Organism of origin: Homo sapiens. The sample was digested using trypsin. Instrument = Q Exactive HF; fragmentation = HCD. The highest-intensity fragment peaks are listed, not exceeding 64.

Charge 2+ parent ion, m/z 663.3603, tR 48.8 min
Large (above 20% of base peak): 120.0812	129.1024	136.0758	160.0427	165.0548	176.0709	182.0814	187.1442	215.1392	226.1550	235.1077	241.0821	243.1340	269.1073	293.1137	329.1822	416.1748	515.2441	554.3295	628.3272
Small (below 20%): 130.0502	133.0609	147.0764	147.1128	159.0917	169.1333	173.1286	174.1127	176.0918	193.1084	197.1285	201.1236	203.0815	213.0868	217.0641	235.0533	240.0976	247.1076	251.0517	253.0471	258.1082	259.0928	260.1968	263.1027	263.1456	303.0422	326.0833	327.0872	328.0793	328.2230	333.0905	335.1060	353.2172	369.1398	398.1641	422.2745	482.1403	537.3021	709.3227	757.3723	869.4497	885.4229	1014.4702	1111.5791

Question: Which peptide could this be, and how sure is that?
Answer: TILEWEPKPVN, 99%

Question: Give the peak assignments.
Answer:
- y1+, 133.0609
- immonium W, 159.0917
- a2+, 187.1442
- b2-H2O+, 197.1285
- b2+, 215.1392
- b3+, 328.2230
- y3+, 329.1822
- int PKPV, 422.2745
- y5-NH3+, 537.3021
- y5+, 554.3295
- y9+, 1111.5791

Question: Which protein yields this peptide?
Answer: Tissue factor (F3, P13726), residues 53 to 63.

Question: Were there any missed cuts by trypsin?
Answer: No missed sites.

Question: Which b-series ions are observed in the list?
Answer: b2 and b3.